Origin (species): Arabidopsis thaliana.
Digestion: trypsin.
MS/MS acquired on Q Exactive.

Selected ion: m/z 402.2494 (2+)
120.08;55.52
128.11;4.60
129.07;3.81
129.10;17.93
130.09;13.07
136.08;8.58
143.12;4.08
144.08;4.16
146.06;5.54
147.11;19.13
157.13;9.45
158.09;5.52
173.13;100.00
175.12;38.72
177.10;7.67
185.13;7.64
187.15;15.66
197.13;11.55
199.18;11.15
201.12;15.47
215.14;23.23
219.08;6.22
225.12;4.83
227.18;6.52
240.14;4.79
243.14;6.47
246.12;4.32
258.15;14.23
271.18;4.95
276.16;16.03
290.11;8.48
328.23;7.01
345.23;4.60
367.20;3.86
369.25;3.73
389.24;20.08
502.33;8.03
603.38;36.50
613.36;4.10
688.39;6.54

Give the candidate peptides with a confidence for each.
SLTLLEK (confidence 98%)

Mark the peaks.
y1-H2O = 129.10, y1-NH3 = 130.09, y1 = 147.11, a2 = 173.13, LT-CO internal = 187.15, LT-H2O internal = 197.13, LL-CO internal = 199.18, b2 = 201.12, LT internal = 215.14, LE-H2O internal = 225.12, LL internal = 227.18, LE internal = 243.14, y2-H2O = 258.15, y2 = 276.16, LTL internal = 328.23, y3 = 389.24, y4 = 502.33, y5 = 603.38